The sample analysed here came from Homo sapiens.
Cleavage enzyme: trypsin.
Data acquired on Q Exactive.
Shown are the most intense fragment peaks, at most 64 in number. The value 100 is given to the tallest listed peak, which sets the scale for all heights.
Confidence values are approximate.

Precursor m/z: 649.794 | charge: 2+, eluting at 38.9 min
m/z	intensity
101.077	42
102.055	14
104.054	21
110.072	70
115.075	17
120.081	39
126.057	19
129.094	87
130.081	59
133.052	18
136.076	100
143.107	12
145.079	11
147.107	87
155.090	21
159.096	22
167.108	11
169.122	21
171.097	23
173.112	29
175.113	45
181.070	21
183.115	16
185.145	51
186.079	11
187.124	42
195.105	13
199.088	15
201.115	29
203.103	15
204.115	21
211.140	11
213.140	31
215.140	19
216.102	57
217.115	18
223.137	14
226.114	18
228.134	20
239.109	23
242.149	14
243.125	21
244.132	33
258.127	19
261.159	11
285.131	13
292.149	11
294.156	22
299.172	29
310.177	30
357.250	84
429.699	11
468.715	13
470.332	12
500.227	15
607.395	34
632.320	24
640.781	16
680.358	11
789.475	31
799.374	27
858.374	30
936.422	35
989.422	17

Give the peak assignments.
[(310.18, "y2"), (799.37, "y6"), (936.42, "y7"), (468.72, "y7^2"), (216.10, "b2"), (500.23, "b4"), (858.37, "b7"), (429.70, "b7^2"), (989.42, "b8"), (640.78, "precursor-18^2"), (102.06, "E immonium"), (104.05, "M immonium"), (110.07, "H immonium"), (120.08, "F immonium"), (136.08, "Y immonium")]

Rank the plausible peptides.
TNFHTEQMYK
Reliability: good

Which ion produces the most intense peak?
m/z 136.076: Y immonium, the immonium ion of tyrosine.

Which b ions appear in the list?
b2, b4, b7 and b8.

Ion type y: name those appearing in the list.
y2, y6 and y7.

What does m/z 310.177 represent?
Identity of m/z 310.177: y2 - the last 2 residues (YK), charge 1+.